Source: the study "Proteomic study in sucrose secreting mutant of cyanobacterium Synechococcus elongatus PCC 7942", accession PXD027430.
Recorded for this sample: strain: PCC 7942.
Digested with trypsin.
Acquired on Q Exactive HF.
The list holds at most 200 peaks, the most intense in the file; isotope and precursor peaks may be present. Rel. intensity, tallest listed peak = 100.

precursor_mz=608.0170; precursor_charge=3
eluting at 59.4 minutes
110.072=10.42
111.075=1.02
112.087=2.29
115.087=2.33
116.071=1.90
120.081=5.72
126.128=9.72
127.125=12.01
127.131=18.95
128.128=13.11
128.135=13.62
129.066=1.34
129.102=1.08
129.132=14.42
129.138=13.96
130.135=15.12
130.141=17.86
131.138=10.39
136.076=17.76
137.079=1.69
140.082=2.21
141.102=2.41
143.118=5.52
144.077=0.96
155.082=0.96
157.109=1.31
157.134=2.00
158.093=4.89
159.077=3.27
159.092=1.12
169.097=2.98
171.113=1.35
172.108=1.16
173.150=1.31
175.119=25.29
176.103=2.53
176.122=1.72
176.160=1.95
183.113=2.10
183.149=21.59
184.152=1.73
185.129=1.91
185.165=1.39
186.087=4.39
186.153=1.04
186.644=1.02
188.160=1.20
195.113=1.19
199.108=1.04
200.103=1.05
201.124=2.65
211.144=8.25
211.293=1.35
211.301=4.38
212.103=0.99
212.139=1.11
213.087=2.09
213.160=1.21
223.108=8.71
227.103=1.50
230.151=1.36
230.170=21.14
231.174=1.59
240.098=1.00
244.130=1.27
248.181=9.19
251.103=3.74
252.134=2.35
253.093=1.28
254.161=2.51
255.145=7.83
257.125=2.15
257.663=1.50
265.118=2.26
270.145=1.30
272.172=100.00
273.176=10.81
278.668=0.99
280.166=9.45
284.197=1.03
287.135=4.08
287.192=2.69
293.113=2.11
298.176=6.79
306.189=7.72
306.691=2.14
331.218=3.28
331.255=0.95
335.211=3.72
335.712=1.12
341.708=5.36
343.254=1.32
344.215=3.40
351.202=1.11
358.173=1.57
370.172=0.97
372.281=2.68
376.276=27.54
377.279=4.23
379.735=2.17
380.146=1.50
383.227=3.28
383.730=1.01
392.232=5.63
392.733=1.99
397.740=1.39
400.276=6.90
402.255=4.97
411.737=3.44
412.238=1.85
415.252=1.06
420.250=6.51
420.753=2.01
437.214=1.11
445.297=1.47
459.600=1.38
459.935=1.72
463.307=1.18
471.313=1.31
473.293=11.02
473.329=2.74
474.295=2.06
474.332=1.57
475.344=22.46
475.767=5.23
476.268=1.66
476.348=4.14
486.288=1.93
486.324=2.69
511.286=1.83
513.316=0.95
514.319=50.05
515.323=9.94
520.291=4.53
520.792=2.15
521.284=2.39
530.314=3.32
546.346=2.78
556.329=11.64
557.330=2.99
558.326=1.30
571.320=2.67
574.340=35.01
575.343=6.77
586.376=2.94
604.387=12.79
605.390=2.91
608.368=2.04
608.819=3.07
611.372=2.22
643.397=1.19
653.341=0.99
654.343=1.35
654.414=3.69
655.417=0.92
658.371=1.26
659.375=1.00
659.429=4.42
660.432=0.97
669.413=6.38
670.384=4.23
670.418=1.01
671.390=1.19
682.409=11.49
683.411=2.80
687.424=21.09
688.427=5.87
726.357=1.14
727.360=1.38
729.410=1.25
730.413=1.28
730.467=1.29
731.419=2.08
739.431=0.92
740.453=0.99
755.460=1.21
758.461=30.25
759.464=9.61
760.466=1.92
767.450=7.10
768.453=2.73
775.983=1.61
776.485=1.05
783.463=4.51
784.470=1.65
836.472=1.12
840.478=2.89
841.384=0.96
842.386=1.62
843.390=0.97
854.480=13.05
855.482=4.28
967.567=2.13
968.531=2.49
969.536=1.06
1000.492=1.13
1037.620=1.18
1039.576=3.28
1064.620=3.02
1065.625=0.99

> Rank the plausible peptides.
1. (+229.16)-GINPATGQAIVAIDPR	99%

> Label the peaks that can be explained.
112.09: imm(R-NH3)
126.13: reporter
127.13: reporter
127.13: reporter
128.13: reporter
128.14: reporter
129.13: reporter
129.14: reporter
130.14: reporter
130.14: reporter
131.14: reporter
157.11: y1-H2O
158.09: y1-NH3
175.12: y1
176.12: y1 isotope
230.17: tag ion
231.17: tag ion isotope
252.13: int. PAT-H2O
254.16: y2-H2O
255.15: y2-NH3
257.13: int. GQA
270.15: int. PAT
272.17: y2
273.18: y2 isotope
284.20: int. AIV
287.14: int. TGQ
287.19: b1
358.17: int. ATGQ
370.17: y3-NH3
372.28: a2
400.28: b2
486.32: a3
514.32: b3
515.32: b3 isotope
571.32: y5
611.37: b4
654.41: a5
655.42: a5 isotope
670.38: y6
671.39: y6 isotope
682.41: b5
683.41: b5 isotope
755.46: a6
783.46: b6
784.47: b6 isotope
840.48: b7
968.53: b8
969.54: b8 isotope
1039.58: b9